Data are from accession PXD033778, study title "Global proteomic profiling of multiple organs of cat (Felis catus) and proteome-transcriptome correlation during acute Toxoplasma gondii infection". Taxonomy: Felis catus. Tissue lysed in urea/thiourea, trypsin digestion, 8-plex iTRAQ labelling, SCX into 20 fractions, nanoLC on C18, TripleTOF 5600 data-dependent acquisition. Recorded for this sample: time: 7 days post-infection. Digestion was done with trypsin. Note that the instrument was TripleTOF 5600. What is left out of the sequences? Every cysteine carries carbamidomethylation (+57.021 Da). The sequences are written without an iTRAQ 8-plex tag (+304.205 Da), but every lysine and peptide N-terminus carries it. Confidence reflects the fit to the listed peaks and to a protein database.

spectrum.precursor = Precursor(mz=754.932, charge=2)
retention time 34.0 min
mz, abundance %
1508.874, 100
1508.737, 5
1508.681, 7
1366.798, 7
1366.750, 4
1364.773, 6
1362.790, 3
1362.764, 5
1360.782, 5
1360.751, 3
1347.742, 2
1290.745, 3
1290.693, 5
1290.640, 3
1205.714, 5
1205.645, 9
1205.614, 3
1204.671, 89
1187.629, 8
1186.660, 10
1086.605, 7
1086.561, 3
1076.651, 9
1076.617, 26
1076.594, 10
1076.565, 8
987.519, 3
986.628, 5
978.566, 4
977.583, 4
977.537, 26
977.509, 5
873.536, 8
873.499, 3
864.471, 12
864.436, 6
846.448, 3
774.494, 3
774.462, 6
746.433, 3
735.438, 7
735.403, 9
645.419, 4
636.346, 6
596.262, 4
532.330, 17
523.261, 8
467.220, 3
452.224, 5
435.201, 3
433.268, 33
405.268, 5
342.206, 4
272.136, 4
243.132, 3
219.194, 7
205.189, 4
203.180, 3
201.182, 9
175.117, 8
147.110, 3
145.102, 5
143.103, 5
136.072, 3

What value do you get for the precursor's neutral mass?
In daltons, 1507.849, from (m/z − 1.00728) × 2.

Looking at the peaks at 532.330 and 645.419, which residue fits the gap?
Gap: 113.089 | Match: leucine or isoleucine (L/I) | Residue mass: 113.084

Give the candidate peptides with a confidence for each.
QVIEVIAYNR (confidence 0.90)

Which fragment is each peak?
175.117 [y1]; 272.136 [y2-NH3]; 433.268 [b1]; 435.201 [y3-NH3]; 452.224 [y3]; 523.261 [y4]; 532.330 [b2]; 636.346 [y5]; 645.419 [b3]; 735.403 [y6]; 746.433 [prec-NH3++]; 774.462 [b4]; 846.448 [y7-H2O]; 864.471 [y7]; 873.536 [b5]; 977.537 [y8]; 986.628 [b6]; 1076.617 [y9]; 1508.874 [prec]

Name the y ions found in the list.
y1, y3, y4, y5, y6, y7, y8 and y9.

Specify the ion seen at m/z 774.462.
m/z 774.462 corresponds to b4, i.e. the first 4 residues (QVIE), charge 1+.

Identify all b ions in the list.
b1, b2, b3, b4, b5 and b6.